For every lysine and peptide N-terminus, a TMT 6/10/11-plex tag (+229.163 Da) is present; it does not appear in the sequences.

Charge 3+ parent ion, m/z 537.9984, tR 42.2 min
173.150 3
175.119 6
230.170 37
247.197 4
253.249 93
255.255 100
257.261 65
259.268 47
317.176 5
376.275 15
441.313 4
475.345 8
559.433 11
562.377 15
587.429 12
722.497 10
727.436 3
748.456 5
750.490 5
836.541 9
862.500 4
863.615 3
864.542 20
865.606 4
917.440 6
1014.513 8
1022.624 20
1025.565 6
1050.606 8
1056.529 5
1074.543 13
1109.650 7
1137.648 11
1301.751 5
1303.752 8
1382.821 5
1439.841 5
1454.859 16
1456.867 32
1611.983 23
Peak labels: {"230.170": "cleaved tag", "376.275": "y1", "475.345": "y2", "559.433": "a1", "562.377": "y3", "587.429": "b1", "722.497": "a2", "748.456": "y4", "750.490": "b2", "836.541": "a3", "862.500": "y5", "864.542": "b3", "1022.624": "a4", "1025.565": "y6", "1050.606": "b4", "1109.650": "a5", "1137.648": "b5", "1611.983": "precursor"}
Putative IDs:
* KYNWSVK - 99%
Modifications: only the fixed ones
Elemental formula: C68[13C]12H125N14[15N]3O17
Calculated monoisotopic mass: 1610.9753 Da
Mass error: -1.2 ppm
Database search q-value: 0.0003
Source protein: Ribosomal protein L37 (KIW84_058215, A0A9D5APY5)
Location: 46-52
Taxon: Pisum sativum
Observed mass: 1610.973 Da
Order not shown by the fragments: none

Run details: The sample is from Lathyrus oleraceus subsp. oleraceus. Experimental condition: material: seed protein isolate. The enzyme used for digestion was trypsin. The measurements were made on Q Exactive.